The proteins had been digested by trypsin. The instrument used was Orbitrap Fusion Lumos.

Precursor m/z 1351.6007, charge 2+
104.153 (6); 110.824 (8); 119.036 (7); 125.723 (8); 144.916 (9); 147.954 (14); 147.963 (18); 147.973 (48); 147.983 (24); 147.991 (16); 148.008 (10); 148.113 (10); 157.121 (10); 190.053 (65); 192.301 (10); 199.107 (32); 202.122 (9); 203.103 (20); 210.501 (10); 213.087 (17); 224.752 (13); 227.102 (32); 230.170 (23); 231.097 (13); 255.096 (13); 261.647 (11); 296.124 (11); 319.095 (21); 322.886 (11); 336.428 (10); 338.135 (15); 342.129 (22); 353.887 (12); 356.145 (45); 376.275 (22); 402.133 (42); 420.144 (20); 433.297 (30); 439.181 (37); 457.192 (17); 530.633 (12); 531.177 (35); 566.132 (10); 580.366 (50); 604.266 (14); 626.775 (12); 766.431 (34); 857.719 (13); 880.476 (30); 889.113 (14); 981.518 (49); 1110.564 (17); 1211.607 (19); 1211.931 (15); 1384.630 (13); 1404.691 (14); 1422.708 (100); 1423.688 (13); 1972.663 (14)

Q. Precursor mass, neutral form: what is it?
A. With 1.00728 as the proton mass, (m/z − 1.00728) × 2 = 2701.187 Da.

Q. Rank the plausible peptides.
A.
1. [+42.0106]-M[+15.9949]ETEQPEETFPNTETNGEFGK[+229.1629], probability 99%

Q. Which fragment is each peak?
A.
b1	190.053
internal PE-CO	199.107
internal ET-CO	203.103
internal ET-H2O	213.087
internal PE	227.102
cleaved tag	230.170
internal ET	231.097
b2-CH4SO	255.096
b2	319.095
b3-CH4SO	356.145
y1	376.275
b3-H2O	402.133
b3	420.144
y2	433.297
internal PEET	457.192
b4-H2O	531.177
y3	580.366
internal PEETF	604.266
y5	766.431
y6	880.476
y7	981.518
y8	1110.564
y9	1211.607
y11-H2O	1404.691
y11	1422.708